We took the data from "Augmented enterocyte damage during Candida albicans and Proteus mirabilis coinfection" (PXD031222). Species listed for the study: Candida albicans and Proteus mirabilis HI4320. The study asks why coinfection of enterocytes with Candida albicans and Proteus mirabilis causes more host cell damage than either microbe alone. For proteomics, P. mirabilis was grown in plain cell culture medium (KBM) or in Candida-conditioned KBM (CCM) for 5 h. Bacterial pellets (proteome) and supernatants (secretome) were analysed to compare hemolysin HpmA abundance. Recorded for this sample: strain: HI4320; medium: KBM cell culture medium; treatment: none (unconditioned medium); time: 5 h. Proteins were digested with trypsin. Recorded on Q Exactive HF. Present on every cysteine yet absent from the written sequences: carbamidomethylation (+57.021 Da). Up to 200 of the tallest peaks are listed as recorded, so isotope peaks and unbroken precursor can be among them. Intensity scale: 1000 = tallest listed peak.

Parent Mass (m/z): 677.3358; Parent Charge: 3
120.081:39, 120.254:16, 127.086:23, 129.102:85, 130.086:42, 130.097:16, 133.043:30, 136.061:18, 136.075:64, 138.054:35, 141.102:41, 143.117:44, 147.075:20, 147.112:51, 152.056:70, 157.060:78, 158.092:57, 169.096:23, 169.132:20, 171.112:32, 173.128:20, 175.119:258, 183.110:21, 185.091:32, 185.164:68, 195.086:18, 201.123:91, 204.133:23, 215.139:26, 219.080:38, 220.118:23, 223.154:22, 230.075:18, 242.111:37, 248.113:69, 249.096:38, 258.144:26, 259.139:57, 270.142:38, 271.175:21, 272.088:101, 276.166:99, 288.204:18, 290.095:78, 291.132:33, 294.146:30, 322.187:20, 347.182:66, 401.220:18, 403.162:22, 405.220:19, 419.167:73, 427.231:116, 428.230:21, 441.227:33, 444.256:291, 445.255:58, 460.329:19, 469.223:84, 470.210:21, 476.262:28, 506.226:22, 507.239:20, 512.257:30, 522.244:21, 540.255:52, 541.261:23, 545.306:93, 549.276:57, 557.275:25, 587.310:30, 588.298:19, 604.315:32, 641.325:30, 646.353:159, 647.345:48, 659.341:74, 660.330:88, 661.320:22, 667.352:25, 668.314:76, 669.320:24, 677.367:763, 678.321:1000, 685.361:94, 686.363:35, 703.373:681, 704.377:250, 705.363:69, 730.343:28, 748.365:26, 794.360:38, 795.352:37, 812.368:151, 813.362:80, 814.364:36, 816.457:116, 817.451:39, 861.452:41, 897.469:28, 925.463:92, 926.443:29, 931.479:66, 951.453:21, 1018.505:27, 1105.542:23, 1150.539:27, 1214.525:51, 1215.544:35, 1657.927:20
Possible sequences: {"AM[Oxidation]LHAQSGISSDIGTTPATR": "99%"}
Mods: oxidation on M2 | Mass error: -2.1 ppm | Cleavages seen: 15 of 19 | Protein: YjjI family glycine radical enzyme (PMI2509, B4EWX7) | Taxon: Proteus mirabilis
Identified fragments:
175.12	y1
276.17	y2
444.26	y4
545.31	y5
646.35	y6
703.37	y7
816.46	y8
931.48	y9
1018.51	y10
1105.54	y11
219.08	b2
469.22	b4
540.26	b5
668.31	b6
812.37	b8
925.46	b9
1214.53	b12
158.09	y1-NH3
259.14	y2-NH3
427.23	y4-NH3
685.36	y7-H2O
897.47	y18-H2O++
405.22	b4-CH4SO
476.26	b5-CH4SO
522.24	b5-H2O
604.32	b6-CH4SO
794.36	b8-H2O
795.35	b8-NH3
861.45	b9-CH4SO
1150.54	b12-CH4SO
441.23	a4
141.10	PA-CO internal
143.12	GI-CO internal
169.10	PA internal
171.11	GI internal
173.13	IS-CO internal
201.12	IS internal
258.14	SGI internal
270.14	TPA internal
272.09	SSD-H2O internal
290.10	SSD internal
322.19	LHA internal
428.23	y4-NH3 isotope
445.26	y4 isotope
541.26	b5 isotope
669.32	b6 isotope
686.36	y7-H2O isotope
704.38	y7 isotope